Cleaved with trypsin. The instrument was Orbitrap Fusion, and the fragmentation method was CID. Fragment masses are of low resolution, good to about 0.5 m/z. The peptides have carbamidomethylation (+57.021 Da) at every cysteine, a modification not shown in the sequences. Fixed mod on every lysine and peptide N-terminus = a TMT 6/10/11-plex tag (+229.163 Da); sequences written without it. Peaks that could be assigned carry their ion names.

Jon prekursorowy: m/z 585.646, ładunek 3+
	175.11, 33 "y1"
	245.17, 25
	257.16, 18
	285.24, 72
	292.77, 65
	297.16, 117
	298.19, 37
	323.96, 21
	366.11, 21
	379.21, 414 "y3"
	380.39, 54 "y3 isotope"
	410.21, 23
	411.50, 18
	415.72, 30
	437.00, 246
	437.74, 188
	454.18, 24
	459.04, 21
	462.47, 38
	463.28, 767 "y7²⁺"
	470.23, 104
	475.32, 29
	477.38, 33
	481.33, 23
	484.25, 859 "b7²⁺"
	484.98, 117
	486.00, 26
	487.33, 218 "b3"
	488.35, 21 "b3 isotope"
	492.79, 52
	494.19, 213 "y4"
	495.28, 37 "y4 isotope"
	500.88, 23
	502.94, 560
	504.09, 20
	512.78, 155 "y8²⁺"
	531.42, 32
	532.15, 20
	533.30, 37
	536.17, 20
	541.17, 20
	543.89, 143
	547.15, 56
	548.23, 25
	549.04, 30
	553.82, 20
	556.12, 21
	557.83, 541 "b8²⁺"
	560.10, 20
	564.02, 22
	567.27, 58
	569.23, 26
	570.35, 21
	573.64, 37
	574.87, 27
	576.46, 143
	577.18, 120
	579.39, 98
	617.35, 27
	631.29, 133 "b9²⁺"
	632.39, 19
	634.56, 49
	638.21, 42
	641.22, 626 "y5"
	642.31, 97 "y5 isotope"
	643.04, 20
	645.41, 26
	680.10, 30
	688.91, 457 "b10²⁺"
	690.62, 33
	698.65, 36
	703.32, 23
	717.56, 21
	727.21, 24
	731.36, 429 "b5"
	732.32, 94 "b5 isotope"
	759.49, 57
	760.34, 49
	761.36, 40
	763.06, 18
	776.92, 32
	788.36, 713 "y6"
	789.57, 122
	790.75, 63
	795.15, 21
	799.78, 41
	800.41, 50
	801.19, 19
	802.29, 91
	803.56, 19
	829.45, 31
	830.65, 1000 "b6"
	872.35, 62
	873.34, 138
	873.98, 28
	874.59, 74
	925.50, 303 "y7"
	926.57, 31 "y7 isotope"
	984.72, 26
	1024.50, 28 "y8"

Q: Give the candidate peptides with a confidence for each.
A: GSLPFVHFFDGFR [99%]